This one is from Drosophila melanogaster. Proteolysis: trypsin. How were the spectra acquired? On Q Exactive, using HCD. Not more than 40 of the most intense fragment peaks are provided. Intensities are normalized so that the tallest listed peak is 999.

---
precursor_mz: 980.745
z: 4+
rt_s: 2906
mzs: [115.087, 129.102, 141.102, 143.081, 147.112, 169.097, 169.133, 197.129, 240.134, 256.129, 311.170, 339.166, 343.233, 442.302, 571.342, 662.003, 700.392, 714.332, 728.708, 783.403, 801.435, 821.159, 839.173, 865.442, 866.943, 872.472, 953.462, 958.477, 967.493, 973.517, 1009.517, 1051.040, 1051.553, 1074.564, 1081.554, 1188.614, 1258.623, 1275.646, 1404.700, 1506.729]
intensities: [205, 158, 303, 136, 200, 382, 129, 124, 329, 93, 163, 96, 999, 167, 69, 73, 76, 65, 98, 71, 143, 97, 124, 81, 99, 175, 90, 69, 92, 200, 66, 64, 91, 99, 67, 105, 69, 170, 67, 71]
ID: AAPAPSTVEEAAKPKPAEEPATVTATESNTTATEEVPVK, very likely
Modified residues: none; Formula: C168H275N43O64; Intensity explained: 77%; Backbone bonds with an ion: 16 of 38; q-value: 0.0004; From protein: A-kinase anchor protein 200 (Akap200, Q9VLL3); Species: Drosophila melanogaster; Neutral mass: 3918.951 Da
Peak annotations: 147.112 is y1 | 343.233 is y3 | 442.302 is y4 | 571.342 is y5 | 700.392 is y6 | 801.435 is y7 | 872.472 is y8 | 973.517 is y9 | 1074.564 is y10 | 1188.614 is y11 | 1275.646 is y12 | 1404.700 is y13 | 143.081 is b2 | 240.134 is b3 | 311.170 is b4 | 953.462 is b10 | 129.102 is y1-18 | 115.087 is a2 | 141.102 is int(AP-28) | 169.097 is int(AP) | 169.133 is int(VP-28) | 197.129 is int(VP) | 256.129 is int(APS)